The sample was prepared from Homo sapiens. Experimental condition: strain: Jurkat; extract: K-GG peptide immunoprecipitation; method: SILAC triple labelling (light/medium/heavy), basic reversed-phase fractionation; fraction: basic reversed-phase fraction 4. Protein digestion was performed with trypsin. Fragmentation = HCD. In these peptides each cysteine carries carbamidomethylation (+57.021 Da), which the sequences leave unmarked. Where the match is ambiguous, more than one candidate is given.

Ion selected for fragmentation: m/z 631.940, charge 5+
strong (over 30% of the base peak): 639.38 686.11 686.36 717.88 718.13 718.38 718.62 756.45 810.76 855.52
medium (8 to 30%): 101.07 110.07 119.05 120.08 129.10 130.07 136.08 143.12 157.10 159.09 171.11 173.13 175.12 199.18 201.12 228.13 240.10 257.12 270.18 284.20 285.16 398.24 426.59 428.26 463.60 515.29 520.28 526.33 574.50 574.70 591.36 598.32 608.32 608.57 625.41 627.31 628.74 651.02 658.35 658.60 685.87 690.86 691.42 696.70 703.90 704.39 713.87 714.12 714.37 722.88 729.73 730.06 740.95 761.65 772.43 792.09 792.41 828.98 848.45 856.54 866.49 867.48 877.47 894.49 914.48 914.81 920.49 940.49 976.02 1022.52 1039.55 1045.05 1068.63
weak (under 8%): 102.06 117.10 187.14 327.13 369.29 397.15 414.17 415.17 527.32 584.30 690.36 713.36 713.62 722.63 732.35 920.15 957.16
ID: LGVQQSLGWVHYMIHEPEPHILLFRR
Assignment confidence: 99%
Matched intensity: 35%
Cleavages seen: 16 of 25
Residues the ladder does not order: L1-G2, G8-W9, P17-E18, P19-R25
Interpreted peaks: 639.38 y10(2+), 810.76 y19(3+), 526.33 y8(2+), 110.07 H immonium, 120.08 F immonium, 696.70 y16(3+), 171.11 b2, 101.07 Q immonium, 877.47 y21(3+), 730.06 y17(3+)+i, 772.43 y12(2+), 136.08 Y immonium, 920.49 y22(3+)+i, 159.09 W immonium, 270.18 b3, 729.73 y17(3+), 848.45 y20(3+), 426.59 y10(3+), 976.02 y15(2+), 703.90 y11(2+), 828.98 y13(2+), 285.16 int. GVQ, 651.02 y15(3+), 894.49 y14(2+), 143.12 a2, 398.24 b4, 515.29 y12(3+), 175.12 y1, 102.06 E immonium, 920.15 y22(3+)